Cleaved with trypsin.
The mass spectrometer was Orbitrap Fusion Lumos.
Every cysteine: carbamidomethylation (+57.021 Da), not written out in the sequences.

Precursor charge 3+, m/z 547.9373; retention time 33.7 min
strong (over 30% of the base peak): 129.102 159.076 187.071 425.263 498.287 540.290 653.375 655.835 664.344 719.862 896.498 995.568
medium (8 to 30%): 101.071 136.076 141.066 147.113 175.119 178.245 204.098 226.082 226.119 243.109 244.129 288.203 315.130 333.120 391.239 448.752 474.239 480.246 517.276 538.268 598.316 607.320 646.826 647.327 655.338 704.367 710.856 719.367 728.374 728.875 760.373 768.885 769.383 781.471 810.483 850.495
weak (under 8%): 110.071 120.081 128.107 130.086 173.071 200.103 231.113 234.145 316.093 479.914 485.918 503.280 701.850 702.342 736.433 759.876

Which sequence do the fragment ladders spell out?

With m/z 547.9373 and charge 3+, the precursor has a neutral mass of 1640.790 Da.

y ladder as read from the C-terminus, with water plus a proton (19.018) as the base:
y1 175.119: +156.101 = R
y2 288.203: +113.084 = L/I
y3 425.263: +137.060 = H
y4 540.290: +115.027 = D
y5 653.375: +113.085 = L/I
y6 781.471: +128.096 = K
y7 896.498: +115.027 = D
y8 995.568: +99.070 = V
Mass difference, last y ion to MH+: 646.23 = an open gap

Reading the b ions from the N-terminus, with a proton (1.007) as the start:
b 187.071: +186.064 = maybe W, or A + D, or E + G; order not shown
b 315.130: +128.059 = Q

Across the two ladders, b 315.130 to the complement of y 995.568: 332.11 = an open gap

Reading, N- to C-terminus: (186.064 Da)Q(332.11 Da)VDKLDHLR (unresolved stretches are given as masses). L is written for L/I.

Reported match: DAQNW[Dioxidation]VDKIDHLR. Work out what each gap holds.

186.064 Da is DA, whose residues add up to 186.064.
332.11 Da is NW[Dioxidation], whose residues add up to 332.112.
The whole peptide comes to 1640.791 Da, against 1640.790 measured.

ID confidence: 0.90
What each peak is: 175.12 y1, 288.20 y2, 425.26 y3, 540.29 y4, 653.38 y5, 781.47 y6, 391.24 y6(2+), 896.50 y7, 448.75 y7(2+), 995.57 y8, 498.29 y8(2+), 607.32 y9(2+), 664.34 y10(2+), 728.37 y11(2+), 485.92 y11(3+), 187.07 b2, 315.13 b3, 598.32 y9-H2O(2+), 655.34 y10-H2O(2+), 655.84 y10-NH3(2+), 719.37 y11-H2O(2+), 719.86 y11-NH3(2+), 159.08 a2, 200.10 int. AQ, 243.11 int. QN, 244.13 int. DK, 333.12 int. NW[Dioxidation], 101.07 immonium Q, 110.07 immonium H, 728.88 y11(2+) 13C